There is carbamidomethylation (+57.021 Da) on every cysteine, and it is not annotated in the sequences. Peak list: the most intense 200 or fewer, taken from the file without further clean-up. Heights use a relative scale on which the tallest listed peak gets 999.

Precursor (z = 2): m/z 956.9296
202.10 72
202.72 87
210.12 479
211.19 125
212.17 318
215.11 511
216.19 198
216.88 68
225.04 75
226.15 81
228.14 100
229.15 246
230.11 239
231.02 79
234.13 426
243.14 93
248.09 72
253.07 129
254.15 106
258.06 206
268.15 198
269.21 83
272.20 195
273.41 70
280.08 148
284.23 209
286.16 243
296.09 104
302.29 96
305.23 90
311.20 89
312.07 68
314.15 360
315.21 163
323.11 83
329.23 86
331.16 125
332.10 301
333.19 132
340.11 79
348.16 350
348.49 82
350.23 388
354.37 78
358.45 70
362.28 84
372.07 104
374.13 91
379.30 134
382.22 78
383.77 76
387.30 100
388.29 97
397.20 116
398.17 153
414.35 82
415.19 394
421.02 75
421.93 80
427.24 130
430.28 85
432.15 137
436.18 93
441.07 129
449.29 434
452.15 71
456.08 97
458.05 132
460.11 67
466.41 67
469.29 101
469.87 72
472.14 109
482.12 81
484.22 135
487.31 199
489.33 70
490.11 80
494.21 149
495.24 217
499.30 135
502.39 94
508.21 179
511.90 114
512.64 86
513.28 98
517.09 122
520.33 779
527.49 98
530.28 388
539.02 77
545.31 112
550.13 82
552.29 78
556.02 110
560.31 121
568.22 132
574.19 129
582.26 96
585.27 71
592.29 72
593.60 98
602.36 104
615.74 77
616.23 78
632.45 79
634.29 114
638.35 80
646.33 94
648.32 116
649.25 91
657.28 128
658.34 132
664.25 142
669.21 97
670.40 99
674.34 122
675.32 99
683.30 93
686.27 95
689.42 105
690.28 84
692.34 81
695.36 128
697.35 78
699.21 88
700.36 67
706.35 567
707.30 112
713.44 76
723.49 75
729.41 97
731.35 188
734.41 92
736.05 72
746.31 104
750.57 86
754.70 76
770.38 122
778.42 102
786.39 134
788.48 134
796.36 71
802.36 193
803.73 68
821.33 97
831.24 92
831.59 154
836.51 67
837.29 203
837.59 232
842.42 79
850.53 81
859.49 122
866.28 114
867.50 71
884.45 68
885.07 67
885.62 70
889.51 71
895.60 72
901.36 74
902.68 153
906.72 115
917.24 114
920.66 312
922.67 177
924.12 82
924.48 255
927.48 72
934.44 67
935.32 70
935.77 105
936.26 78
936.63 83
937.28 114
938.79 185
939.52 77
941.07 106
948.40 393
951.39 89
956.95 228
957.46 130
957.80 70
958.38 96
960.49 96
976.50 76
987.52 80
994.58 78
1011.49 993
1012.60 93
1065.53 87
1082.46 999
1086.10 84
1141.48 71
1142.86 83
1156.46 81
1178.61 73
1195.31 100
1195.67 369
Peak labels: 234.13 [y2+ +SK]; 348.16 [y3+ +N]; 449.29 [y4+ +T]; 520.33 [y5+ +A]; 706.35 [y7+ +GE]; 924.48 [y9+ +SM]; 1011.49 [y10+ +S]; 1082.46 [y11+ +A]; 1195.67 [y12+ +L]; 229.15 [b2+ +(+43.01)-GK]; 286.16 [b3+ +G]; 415.19 [b4+ +E]; 530.28 [b5+ +D]; 331.16 [y3-NH3+]; 1178.61 [y12-NH3+]; 212.17 [b2-NH3+]; 268.15 [b3-H2O+]; 397.20 [b4-H2O+]; 398.17 [b4-NH3+]; 513.28 [b5-NH3+]; 884.45 [b9-H2O+]; 707.30 [y7+ iso1]; 1012.60 [y10+ iso1]
Sequences that fit:
#1 (+43.01)-GKGEDSTLASSMGEATNSK	favoured, 80%
Neutral mass: 1911.845 Da

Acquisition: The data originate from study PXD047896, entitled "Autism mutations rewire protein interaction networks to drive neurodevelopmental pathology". The origin of the sample is Homo sapiens. Sample conditions: method: Orbitrap Fusion Lumos, label-free. Digestion enzyme: trypsin. Precursors were fragmented using HCD. MS2 resolution: low (0.5 m/z tolerance).